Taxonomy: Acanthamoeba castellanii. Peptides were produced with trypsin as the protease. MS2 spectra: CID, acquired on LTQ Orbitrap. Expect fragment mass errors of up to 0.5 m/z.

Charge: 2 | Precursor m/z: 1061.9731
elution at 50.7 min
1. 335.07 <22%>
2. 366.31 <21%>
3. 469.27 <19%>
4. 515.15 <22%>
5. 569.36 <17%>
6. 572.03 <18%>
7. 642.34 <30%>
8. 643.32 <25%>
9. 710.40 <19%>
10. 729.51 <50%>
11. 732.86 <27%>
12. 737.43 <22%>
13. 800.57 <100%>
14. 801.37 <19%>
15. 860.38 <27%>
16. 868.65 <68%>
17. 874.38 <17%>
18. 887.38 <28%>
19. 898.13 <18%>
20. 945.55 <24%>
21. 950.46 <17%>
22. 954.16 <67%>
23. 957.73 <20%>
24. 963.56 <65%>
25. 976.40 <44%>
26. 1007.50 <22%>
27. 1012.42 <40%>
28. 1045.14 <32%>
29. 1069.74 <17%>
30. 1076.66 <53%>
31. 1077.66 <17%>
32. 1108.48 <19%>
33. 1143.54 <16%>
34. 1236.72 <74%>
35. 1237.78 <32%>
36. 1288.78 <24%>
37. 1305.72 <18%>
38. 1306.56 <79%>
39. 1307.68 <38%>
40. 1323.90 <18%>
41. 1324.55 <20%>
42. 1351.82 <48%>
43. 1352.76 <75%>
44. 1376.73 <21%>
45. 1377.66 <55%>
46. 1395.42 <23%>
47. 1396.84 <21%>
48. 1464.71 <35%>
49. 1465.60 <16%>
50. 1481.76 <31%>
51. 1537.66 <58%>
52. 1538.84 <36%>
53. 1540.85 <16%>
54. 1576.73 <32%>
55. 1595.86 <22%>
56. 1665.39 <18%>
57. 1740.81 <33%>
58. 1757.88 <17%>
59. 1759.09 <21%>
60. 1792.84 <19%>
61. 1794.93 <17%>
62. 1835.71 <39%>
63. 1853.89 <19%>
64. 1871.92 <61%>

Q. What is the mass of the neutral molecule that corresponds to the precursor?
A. Neutral mass = 2 × (m/z − 1.00728) = 2121.932 Da.

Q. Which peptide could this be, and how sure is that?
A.
1. TDNGPTGEDC[+57.0215]LYASIYLPH | very strong

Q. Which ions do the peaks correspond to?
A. 366.31 -> y3, 642.34 -> y5, 729.51 -> y6, 800.57 -> y7, 963.56 -> y8, 1076.66 -> y9, 1236.72 -> y10, 1351.82 -> y11, 1537.66 -> y13, 868.65 -> y15^2, 1792.84 -> y16, 954.16 -> y17^2, 643.32 -> b7, 887.38 -> b9, 1481.76 -> b14, 1757.88 -> b16, 945.55 -> y8-H2O, 569.36 -> b6-NH3, 1143.54 -> b11-NH3, 1306.56 -> b12-NH3, 1376.73 -> b13-H2O, 1377.66 -> b13-NH3, 1464.71 -> b14-NH3, 1576.73 -> b15-H2O, 1740.81 -> b16-NH3, 1853.89 -> b17-NH3, 1077.66 -> y9 M+1, 1237.78 -> y10 M+1, 1307.68 -> b12-NH3 M+1, 1465.60 -> b14-NH3 M+1, 1538.84 -> y13 M+1

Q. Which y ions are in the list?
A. y3, y5, y6, y7, y8, y9, y10, y11, y13, y15, y16 and y17.

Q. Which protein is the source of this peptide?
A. Acetylcholinesterase (ACA1_003110, L8GV58), residues 91 to 109.

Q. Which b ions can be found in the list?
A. b7, b9, b14 and b16.

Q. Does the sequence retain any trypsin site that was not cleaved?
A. The peptide contains none.